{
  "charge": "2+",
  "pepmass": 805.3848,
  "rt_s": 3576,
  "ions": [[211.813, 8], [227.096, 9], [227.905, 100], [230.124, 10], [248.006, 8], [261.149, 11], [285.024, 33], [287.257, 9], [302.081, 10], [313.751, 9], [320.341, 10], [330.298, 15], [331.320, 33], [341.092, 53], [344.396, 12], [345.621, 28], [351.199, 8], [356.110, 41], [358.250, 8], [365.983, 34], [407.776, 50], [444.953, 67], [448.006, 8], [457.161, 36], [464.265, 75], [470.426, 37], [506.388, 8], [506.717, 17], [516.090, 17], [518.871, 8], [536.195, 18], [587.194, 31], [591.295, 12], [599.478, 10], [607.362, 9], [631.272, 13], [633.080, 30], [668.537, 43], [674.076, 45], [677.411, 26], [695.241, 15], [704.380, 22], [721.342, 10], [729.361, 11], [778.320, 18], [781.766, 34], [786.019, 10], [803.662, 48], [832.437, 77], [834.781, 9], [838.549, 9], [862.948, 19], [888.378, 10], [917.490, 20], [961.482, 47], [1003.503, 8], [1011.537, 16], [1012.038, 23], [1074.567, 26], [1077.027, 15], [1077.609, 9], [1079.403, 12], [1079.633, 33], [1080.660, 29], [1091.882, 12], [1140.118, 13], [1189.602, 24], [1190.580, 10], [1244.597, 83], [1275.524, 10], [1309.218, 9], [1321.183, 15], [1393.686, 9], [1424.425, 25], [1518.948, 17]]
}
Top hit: TN[Deamidated]GFDLQ[Deamidated]GALEDISK
Probability: 0.98
Could also be: none
Elemental formula: C69H108N16O28
Error: +2.0 ppm
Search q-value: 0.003
Peak assignments: {"y5": 591.30, "y6 +L": 704.38, "y8 +GA": 832.44, "y9 +Q[Deamidated]": 961.48, "y10 +L": 1074.57, "y11 +D": 1189.60, "y13 +GF": 1393.69, "b5": 536.20, "b7 +LQ[Deamidated]": 778.32, "b6-18": 631.27, "b9-18": 888.38}

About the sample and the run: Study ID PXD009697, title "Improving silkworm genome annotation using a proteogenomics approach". The sample material stems from Bombyx mori. Proteogenomic reannotation of the silkworm genome using about 9.8 million mass spectra pooled from earlier proteomics analyses of many silkworm tissues (silk glands, gonads, head, brain, endocrine glands, hemolymph, fat body, embryo) of domestic silkworm and posterior silk gland of wild silkworm. Spectra were searched to find new genes, splice variants and corrected gene models. Peptides were generated by digestion with trypsin. Data acquired on LTQ Orbitrap.